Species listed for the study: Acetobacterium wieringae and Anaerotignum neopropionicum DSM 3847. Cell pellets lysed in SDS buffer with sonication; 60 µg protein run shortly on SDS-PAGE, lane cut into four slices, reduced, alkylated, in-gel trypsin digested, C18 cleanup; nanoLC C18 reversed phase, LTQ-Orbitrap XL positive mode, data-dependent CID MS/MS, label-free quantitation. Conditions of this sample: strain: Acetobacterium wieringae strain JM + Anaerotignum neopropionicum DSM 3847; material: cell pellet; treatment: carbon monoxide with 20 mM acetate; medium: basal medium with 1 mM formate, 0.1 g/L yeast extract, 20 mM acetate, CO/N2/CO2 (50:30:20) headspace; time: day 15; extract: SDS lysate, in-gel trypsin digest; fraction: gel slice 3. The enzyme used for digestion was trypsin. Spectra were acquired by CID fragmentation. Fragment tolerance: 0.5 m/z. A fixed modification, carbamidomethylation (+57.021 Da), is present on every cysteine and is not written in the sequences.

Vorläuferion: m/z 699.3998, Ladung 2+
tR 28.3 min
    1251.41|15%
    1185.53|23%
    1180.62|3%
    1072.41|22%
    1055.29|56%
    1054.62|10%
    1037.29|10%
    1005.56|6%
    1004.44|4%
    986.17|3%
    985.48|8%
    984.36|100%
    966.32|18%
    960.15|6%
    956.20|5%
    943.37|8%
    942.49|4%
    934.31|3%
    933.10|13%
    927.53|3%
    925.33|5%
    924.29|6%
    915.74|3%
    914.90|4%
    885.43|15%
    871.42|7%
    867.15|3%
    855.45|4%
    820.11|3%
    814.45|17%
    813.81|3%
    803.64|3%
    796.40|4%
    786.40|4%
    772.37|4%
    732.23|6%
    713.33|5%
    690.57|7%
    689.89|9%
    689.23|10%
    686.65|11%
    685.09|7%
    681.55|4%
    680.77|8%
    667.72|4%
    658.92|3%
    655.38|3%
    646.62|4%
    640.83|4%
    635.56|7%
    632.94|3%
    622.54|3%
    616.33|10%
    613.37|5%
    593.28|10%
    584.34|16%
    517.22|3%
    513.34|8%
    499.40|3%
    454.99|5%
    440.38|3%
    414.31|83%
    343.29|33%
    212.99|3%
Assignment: VLIEETEAVAPVK
Reliability: 99%
Mods: none
Elemental formula: C63H108N14O21
Theoretical neutral mass: 1396.7813 Da
Precursor error: +2.6 ppm
Share of listed intensity explained: 66%
Precursor neutral mass: 1396.785 Da
Fragment ions:
    1251.41|15% <b12>
    1185.53|23% <y11>
    1180.62|3% <?>
    1072.41|22% <y10>
    1055.29|56% <b10>
    1054.62|10% <y10-H2O>
    1037.29|10% <?>
    1005.56|6% <?>
    1004.44|4% <?>
    986.17|3% <?>
    985.48|8% <b9 M+1>
    984.36|100% <b9>
    966.32|18% <b9-H2O>
    960.15|6% <?>
    956.20|5% <?>
    943.37|8% <y9>
    942.49|4% <?>
    934.31|3% <?>
    933.10|13% <?>
    927.53|3% <?>
    925.33|5% <?>
    924.29|6% <?>
    915.74|3% <?>
    914.90|4% <?>
    885.43|15% <b8>
    871.42|7% <?>
    867.15|3% <?>
    855.45|4% <?>
    820.11|3% <?>
    814.45|17% <y8 or b7>
    813.81|3% <?>
    803.64|3% <?>
    796.40|4% <?>
    786.40|4% <a7>
    772.37|4% <?>
    732.23|6% <?>
    713.33|5% <y7>
    690.57|7% <?>
    689.89|9% <?>
    689.23|10% <?>
    686.65|11% <?>
    685.09|7% <?>
    681.55|4% <?>
    680.77|8% <?>
    667.72|4% <?>
    658.92|3% <?>
    655.38|3% <?>
    646.62|4% <?>
    640.83|4% <?>
    635.56|7% <?>
    632.94|3% <?>
    622.54|3% <?>
    616.33|10% <?>
    613.37|5% <?>
    593.28|10% <y11(2+)>
    584.34|16% <b5 or y6>
    517.22|3% <?>
    513.34|8% <y5>
    499.40|3% <?>
    454.99|5% <?>
    440.38|3% <?>
    414.31|83% <y4>
    343.29|33% <y3>
    212.99|3% <b2>